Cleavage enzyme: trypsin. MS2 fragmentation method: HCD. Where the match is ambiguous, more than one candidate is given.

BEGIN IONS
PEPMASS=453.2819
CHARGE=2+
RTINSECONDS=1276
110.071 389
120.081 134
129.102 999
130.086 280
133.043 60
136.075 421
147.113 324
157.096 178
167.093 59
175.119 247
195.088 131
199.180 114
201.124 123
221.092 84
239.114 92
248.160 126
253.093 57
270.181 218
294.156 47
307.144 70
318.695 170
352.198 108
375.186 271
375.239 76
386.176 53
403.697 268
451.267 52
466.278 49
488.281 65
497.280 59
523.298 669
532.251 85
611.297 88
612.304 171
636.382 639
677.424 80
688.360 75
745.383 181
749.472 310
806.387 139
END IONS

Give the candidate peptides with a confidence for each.
GVILGYKR
How sure: almost certain
Also possible: n/a

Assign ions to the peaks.
- 129.102: a2
- 136.075: Y immonium
- 157.096: b2
- 175.119: y1
- 221.092: internal GY
- 270.181: b3
- 318.695: y5++
- 375.239: y6++
- 466.278: y3
- 523.298: y4
- 636.382: y5
- 749.472: y6
Further peaks fit a co-eluting peptide: THIVC[Carbamidomethyl]TLGPAC[Carbamidomethyl]K (3+), giving y1 147.113, b2 239.114, y2 307.144, b3 352.198, b4 451.267, y5 532.251, b5 611.297